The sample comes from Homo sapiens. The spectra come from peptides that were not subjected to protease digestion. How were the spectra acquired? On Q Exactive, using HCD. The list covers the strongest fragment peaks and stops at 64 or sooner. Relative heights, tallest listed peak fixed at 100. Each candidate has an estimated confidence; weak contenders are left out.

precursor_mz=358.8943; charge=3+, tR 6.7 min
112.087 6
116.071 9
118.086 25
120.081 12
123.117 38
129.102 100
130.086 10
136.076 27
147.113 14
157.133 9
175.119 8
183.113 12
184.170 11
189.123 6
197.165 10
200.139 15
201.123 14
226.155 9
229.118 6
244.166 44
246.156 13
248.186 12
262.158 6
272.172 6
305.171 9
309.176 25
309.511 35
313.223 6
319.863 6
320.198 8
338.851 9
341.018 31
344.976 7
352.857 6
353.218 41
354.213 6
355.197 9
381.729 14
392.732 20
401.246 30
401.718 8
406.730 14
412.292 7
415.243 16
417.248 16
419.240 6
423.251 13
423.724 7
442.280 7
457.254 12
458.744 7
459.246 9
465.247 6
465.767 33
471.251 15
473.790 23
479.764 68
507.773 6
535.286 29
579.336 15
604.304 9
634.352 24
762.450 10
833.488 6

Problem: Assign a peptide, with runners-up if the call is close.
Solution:
#1 KLAKVYQPK (0.99)

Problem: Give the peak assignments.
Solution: 147.113 y1; 244.166 y2; 535.286 y4; 634.352 y5; 762.450 y6; 381.729 y6++; 833.488 y7; 417.248 y7++; 473.790 y8++; 313.223 b3; 129.102 y1-H2O; 130.086 y1-NH3; 226.155 y2-H2O; 354.213 y3-H2O; 355.197 y3-NH3; 353.218 parent-NH3+++; 412.292 int LAKV; 136.076 Y immonium

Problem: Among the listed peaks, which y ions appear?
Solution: y1, y2, y4, y5, y6, y7 and y8.